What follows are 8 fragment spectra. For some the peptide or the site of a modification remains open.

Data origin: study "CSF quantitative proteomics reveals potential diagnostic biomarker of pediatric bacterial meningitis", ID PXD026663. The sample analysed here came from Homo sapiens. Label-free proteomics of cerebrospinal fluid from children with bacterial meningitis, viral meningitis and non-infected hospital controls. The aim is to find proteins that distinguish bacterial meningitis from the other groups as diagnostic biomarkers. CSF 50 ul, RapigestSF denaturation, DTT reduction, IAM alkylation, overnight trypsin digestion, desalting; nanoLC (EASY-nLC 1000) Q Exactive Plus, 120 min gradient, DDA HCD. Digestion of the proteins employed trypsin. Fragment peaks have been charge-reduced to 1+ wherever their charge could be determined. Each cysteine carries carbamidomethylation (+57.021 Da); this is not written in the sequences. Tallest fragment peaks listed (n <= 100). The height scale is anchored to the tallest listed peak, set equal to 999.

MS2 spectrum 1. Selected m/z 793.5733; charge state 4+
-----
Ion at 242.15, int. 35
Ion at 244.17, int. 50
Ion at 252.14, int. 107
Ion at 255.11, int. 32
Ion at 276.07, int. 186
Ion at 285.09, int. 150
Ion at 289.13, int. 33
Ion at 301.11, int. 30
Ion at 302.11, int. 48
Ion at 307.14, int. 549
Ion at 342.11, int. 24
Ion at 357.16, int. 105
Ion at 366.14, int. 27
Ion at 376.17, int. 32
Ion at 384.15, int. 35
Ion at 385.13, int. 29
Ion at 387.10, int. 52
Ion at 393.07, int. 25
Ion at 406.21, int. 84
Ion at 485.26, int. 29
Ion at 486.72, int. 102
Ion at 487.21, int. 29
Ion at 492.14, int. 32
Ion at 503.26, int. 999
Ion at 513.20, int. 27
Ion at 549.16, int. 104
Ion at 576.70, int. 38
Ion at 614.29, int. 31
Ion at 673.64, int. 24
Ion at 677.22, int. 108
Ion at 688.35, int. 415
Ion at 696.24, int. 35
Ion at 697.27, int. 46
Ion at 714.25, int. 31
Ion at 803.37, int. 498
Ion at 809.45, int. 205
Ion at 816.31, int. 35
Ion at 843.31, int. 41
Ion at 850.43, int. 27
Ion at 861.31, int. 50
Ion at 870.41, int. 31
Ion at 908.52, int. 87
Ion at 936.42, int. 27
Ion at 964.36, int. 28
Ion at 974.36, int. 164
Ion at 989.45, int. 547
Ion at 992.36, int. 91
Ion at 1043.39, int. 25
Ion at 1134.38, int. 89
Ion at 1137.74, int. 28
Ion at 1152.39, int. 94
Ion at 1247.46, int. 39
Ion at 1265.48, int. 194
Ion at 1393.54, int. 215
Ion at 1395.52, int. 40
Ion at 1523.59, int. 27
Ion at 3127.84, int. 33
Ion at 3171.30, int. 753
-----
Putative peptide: EATCDHFMCLQQGSECDIWDGQPVCK
How sure: fairly high, 90%
Competing matches: -
Mods: only the fixed ones; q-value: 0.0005
Peak assignments: 503.26 = y4; 307.14 = y2; 989.45 = y8; 803.37 = y7; 688.35 = y6; 1393.54 = b11; 1265.48 = b10; 276.07 = internal CD; 974.36 = b8-H2O; 252.14 = y4++; 357.16 = internal PVC; 486.72 = y8-NH3++; 1152.39 = b9; 992.36 = b8; 1134.38 = b9-H2O; 406.21 = y3; 302.11 = internal WD; 697.27 = b11++; 843.31 = b7-H2O; 1247.46 = b10-H2O; 576.70 = b9++; 696.24 = b6-H2O; 242.15 = internal LQ; 289.13 = y2-H2O; 714.25 = b6; 614.29 = y5-NH3; 301.11 = internal DGQ; 485.26 = y4-H2O; 964.36 = a8

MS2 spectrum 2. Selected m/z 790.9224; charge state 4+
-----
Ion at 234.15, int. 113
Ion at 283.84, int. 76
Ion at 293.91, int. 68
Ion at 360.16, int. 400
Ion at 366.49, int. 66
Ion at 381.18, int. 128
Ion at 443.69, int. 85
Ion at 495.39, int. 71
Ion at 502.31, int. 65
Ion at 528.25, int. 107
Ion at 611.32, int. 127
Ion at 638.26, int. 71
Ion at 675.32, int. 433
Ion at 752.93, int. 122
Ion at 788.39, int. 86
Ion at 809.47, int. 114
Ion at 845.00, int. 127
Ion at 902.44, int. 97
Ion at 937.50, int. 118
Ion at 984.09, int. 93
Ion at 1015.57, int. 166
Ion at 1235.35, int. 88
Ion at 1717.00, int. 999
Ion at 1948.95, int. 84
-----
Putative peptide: TIVRFNRPFLM(+15.99)IIVPTDTQNIFFM(+15.99)SK
How sure: fairly high, 90%
Competing matches: -
Mods: oxidation on M11 and oxidation on M24; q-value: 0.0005
Peak assignments: 1717.00 = b14; 675.32 = y5; 1015.57 = b17++; 381.18 = y3; 611.32 = y5-CH4SO; 752.93 = b12++; 809.47 = b13++; 234.15 = y2; 528.25 = y4; 902.44 = y7; 788.39 = y6

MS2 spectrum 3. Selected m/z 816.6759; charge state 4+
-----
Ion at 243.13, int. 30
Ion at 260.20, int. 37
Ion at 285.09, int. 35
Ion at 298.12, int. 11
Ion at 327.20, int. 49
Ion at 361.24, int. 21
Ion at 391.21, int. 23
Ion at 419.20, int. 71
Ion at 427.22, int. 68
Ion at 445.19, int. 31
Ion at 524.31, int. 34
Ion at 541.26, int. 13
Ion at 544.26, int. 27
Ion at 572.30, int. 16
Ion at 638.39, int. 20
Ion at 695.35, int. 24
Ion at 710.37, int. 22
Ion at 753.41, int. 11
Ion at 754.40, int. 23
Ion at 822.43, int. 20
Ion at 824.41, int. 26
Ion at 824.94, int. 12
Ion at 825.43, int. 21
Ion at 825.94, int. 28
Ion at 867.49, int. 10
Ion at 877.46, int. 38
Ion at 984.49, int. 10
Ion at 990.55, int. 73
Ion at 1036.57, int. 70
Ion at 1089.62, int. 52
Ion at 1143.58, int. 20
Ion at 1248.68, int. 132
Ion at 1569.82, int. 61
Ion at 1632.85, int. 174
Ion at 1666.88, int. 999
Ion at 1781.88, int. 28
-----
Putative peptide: IVNPTLDSLTLEWDPPSHPNGILTEYTLK
How sure: fairly high, 90%
Competing matches: -
Mods: none; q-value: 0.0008
Peak assignments: 1666.88 = y15; 1248.68 = y11; 419.20 = internal PPSH; 1036.57 = b10-H2O; 427.22 = internal PTLD; 1569.82 = y14; 327.20 = b3; 260.20 = y2; 524.31 = y4; 243.13 = internal LE; 825.94 = y15-NH3++ isotope; 754.40 = y6; 825.43 = y15-NH3++; 361.24 = y3; 638.39 = b6; 822.43 = b8-H2O; 824.94 = y15-H2O++; 753.41 = b7; 984.49 = y17++

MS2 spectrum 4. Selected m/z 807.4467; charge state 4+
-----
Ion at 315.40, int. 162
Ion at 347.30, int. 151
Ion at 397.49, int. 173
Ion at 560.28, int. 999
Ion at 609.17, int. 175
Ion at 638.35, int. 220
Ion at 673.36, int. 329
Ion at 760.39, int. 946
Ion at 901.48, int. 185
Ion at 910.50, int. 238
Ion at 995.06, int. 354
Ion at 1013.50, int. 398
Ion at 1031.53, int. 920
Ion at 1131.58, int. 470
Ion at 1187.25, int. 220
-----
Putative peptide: VRSSTSPTTNVLLSPLSVATALSALSLGAEQR
How sure: low, 60%
Competing matches: -
Peak assignments: 560.28 = y5; 760.39 = y7; 1031.53 = b10; 1013.50 = b10-H2O; 673.36 = y6

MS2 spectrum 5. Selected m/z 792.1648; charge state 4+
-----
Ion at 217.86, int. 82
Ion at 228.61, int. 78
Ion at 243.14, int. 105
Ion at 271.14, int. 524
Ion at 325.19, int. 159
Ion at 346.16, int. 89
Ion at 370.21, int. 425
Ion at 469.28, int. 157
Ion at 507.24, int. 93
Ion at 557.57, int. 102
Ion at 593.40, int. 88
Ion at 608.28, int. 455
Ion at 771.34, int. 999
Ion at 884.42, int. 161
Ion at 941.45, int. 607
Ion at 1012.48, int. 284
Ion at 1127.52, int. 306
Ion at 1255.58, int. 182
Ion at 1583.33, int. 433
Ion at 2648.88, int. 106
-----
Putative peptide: GNVVVTNIAQLVIYNAQLQDAGIYTCTAR
How sure: fairly high, 90%
Competing matches: -
Mods: only the fixed ones; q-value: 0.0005
Peak assignments: 771.34 = y6; 941.45 = y8; 271.14 = b3; 608.28 = y5; 370.21 = b4; 1127.52 = y10; 1012.48 = y9; 1255.58 = y11; 884.42 = y7; 469.28 = b5; 243.14 = a3; 507.24 = y4

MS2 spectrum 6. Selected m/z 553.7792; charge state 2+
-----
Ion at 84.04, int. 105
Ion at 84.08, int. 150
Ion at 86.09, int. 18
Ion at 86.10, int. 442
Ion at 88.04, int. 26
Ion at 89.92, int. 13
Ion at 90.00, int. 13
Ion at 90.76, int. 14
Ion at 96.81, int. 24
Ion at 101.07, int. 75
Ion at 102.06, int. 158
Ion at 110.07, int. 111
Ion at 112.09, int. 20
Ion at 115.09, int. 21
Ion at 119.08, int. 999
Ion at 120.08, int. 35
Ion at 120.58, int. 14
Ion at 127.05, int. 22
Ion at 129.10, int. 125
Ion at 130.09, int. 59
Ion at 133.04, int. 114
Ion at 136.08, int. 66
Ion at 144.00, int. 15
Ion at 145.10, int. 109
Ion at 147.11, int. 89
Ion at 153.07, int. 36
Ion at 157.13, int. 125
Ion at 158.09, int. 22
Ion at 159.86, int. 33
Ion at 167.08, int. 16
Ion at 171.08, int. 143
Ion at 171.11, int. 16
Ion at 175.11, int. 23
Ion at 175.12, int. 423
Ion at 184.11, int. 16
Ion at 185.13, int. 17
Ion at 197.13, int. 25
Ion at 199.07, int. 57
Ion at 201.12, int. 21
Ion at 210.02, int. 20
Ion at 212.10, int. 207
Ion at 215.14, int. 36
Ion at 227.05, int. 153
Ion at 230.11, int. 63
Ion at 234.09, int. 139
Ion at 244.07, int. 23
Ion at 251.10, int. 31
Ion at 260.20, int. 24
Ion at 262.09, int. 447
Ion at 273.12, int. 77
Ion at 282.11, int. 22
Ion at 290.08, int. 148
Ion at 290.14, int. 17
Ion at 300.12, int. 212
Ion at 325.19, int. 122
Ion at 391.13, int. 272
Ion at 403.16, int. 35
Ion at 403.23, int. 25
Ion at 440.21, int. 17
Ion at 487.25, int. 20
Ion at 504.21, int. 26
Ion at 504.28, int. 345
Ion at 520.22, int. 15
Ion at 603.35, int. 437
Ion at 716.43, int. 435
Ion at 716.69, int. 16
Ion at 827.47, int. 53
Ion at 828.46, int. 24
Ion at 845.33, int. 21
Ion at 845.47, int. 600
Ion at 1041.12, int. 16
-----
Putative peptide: CTELISDIR
How sure: medium, 75%
Competing matches: CTELISIDR [very low, 20%]; TCELISDIR [very low, 5%]
The order of two neighbouring residues is in doubt.
Peak assignments for the first candidate: 845.47 = y7; 262.09 = b2; 86.10 = immonium L/I; 603.35 = y5; 716.43 = y6; 175.12 = y1; 391.13 = b3; 102.06 = immonium E; 234.09 = a2; 133.04 = a1; 84.04 = immonium E-H2O; 88.04 = immonium D; 504.21 = b4; 403.23 = y3; 244.07 = b2-H2O; 158.09 = y1-NH3; 201.12 = internal IS; 112.09 = immonium R-NH3

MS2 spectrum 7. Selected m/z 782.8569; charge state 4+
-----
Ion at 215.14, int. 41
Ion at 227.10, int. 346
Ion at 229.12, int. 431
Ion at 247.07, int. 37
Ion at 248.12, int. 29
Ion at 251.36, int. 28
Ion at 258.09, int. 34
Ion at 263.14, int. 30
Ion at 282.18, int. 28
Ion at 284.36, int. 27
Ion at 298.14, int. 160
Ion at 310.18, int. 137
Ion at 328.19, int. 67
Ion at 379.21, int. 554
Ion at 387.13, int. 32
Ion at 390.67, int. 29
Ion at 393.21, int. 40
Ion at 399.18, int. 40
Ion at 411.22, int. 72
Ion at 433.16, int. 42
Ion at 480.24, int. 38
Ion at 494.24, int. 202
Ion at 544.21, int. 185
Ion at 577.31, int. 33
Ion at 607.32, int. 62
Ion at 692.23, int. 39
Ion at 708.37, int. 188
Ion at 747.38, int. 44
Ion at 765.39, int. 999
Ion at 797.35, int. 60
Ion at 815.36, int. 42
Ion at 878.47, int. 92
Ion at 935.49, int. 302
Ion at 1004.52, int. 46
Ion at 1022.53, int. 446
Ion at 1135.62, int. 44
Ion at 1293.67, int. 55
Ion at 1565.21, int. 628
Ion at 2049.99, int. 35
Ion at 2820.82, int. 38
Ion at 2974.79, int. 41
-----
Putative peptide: EVVTSEDGSDCPEAMDLGTLSGIGTLDGFR
How sure: fairly high, 90%
Competing matches: -
Mods: only the fixed ones; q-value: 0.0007
Peak assignments: 765.39 = y7; 379.21 = y3; 1022.53 = y10; 229.12 = b2; 227.10 = internal PE; 935.49 = y9; 494.24 = y4; 708.37 = y6; 544.21 = internal PEAMD; 298.14 = internal PEA; 310.18 = b3-H2O; 878.47 = y8; 411.22 = b4-H2O; 328.19 = b3; 607.32 = y5; 1293.67 = y13; 1004.52 = y10-H2O; 747.38 = y7-H2O; 433.16 = internal TSED; 215.14 = internal TL; 247.07 = internal MD; 258.09 = internal CP; 387.13 = internal CPE

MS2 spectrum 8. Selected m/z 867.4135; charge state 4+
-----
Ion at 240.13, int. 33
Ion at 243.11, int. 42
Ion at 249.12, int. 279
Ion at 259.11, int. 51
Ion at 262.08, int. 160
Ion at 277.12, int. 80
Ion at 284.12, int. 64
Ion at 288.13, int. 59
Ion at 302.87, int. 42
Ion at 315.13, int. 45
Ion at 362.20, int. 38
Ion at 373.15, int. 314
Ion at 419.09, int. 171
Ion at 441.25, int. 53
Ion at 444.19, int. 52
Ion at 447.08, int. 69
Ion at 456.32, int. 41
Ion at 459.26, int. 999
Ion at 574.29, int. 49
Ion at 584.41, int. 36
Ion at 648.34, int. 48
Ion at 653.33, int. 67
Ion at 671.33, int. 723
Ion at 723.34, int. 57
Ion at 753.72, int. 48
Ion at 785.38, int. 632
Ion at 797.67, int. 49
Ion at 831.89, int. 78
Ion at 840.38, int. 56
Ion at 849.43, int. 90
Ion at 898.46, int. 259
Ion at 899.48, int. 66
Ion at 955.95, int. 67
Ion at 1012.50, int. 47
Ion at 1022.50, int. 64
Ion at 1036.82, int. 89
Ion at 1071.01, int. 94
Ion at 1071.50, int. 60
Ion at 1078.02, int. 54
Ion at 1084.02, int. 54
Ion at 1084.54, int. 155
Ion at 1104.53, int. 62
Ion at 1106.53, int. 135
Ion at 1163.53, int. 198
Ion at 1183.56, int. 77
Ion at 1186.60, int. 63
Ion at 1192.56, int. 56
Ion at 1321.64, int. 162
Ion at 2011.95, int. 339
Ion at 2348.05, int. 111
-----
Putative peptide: QADSGSSEEKQLYNKYPDAVATWLNPDPSQK
How sure: fairly high, 90%
Competing matches: -
Mods: none; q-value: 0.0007
Peak assignments: 459.26 = y4; 671.33 = y6; 785.38 = y7; 898.46 = y8; 1084.54 = y9; 653.33 = y6-H2O; 284.12 = internal PDA; 1022.50 = y18++; 288.13 = internal TW; 441.25 = y4-H2O; 574.29 = y5; 315.13 = b3; 362.20 = y3